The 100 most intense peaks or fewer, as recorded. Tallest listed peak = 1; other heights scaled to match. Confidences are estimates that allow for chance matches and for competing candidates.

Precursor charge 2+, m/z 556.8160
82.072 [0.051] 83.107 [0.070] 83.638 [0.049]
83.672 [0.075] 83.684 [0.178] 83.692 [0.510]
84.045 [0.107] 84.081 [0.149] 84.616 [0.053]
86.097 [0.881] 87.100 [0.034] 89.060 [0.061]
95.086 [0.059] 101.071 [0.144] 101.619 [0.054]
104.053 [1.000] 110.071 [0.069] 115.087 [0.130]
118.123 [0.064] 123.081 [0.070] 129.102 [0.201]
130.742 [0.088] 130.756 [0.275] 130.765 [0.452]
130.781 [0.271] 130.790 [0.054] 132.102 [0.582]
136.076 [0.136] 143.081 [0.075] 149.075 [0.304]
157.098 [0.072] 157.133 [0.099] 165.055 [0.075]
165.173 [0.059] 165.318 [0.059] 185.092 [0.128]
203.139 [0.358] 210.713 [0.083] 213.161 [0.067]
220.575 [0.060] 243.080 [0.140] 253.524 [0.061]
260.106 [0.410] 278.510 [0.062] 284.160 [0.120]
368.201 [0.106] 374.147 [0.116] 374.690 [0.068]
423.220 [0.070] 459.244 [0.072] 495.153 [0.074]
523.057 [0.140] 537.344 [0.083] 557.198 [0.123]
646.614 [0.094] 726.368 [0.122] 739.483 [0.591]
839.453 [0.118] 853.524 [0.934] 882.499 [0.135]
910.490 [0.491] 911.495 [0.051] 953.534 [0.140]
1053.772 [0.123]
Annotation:
84.045 imm. Q-NH3
86.097 imm. L/I
87.100 imm. L/I isotope
101.071 imm. Q
104.053 imm. M
115.087 int(AA-CO)
132.102 y1
143.081 int(AA)
203.139 y2
213.161 int(VL)
243.080 b2-NH3
260.106 b2
368.201 int(NPR)
374.147 b3
726.368 b6
739.483 y7
839.453 b7
853.524 y8
882.499 a8
910.490 b8
911.495 b8 isotope
Leading candidate: MQNPRVLAAL
Confidence: 99%
Elemental formula: C48H85N15O13S
Error: +0.2 ppm
Matched intensity: 56%
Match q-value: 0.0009
Source protein: Nucleosome assembly protein 1-like 4 (NAP1L4, Q99733)
Species: Homo sapiens
Order taken from the database: M1-Q2, P4-V6

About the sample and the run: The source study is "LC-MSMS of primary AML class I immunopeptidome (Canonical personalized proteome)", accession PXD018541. Sample species: Homo sapiens. Sample details: material: leukemic blasts; clinical group: acute myeloid leukemia; extract: MHC class I peptides. Peptides analyzed as is, no protease digest. Instrument of acquisition: Q Exactive HF.